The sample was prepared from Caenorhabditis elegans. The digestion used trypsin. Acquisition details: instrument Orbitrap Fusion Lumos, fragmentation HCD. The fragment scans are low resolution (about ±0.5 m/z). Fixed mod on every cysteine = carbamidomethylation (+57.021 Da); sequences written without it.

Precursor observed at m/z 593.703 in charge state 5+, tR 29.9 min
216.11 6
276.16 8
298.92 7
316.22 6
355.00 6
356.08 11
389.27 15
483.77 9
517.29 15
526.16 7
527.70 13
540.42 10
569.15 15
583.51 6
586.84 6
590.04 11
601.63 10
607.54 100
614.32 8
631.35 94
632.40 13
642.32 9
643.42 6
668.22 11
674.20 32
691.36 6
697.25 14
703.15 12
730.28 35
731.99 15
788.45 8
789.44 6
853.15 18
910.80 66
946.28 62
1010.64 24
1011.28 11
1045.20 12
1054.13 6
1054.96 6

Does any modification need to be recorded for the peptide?
No, none.

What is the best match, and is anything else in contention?
GRLHSENGDLVRQLEDAESQVNQLTR [99%]

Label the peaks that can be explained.
y2 at 276.16; y5 2+ at 316.22; y3 at 389.27; b9 2+ at 483.77; y4 at 517.29; b14 3+ at 526.16; b10 2+ at 540.42; b15 3+ at 569.15; b16 3+ at 607.54; y5-NH3 at 614.32; y5 at 631.35; y5 isotope at 632.40; b12 2+ or b18-H2O 3+ at 668.22; b18 3+ at 674.20; b19 3+ at 703.15; y6 at 730.28; b13 2+ at 731.99; b14 2+ at 788.45; b15 2+ at 853.15; b16 2+ at 910.80; b17 2+ at 946.28; b18 2+ at 1010.64; b19-H2O 2+ at 1045.20; b19 2+ at 1054.13

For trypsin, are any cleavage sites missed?
2: after R2 and R12.